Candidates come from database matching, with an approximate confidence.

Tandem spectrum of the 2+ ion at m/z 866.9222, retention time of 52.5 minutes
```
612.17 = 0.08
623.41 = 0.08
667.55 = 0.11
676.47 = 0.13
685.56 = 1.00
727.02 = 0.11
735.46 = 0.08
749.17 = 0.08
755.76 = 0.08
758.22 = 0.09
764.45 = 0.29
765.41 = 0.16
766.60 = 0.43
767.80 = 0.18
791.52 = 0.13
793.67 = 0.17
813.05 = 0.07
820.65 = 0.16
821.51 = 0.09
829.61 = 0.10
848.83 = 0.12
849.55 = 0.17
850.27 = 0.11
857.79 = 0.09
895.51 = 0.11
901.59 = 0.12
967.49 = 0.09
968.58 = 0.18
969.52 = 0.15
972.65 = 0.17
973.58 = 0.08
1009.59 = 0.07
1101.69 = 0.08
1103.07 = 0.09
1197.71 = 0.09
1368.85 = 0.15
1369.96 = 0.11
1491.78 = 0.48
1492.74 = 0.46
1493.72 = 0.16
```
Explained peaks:
623.41 y7+
967.49 y10+ +ENT
1491.78 y16+
667.55 b7+
766.60 b8+ +V
895.51 b9+ +E
1009.59 b10+ +N
1197.71 b12+ +TS
1368.85 b14+ +GN
735.46 b15++ +T
829.61 b17++ +GM
1369.96 b14+ iso1
1492.74 y16+ iso1
Matches: {"LKPGGTIVENTSGNTGMG": "99%"}
Mods: none
Calculated mass: 1731.8461 Da
Precursor error: -9.4 ppm
Explained intensity: 35%
Cleavages seen: 10 of 17
From protein: Cystathionine beta-synthase (MXAN_2041, Q1DAQ3)
Termini: one end was not made by the enzyme
Order not fixed by the main ion series: L1-K2, P3-I7, G13-N14, G16-M17

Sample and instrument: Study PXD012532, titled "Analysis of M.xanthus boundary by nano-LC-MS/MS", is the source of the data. This sample is of Myxococcus xanthus DK 1622 origin. Conditions of this sample: strain: DK1622; material: colony cells from interaction zone; medium: CTT agar (1.5%); pairing: wild type with wild type (non-boundary); genotype: wild type. The enzyme used for digestion was trypsin. Instrument: LTQ Orbitrap Velos; fragmentation: CID. Expect fragment mass errors of up to 0.5 m/z.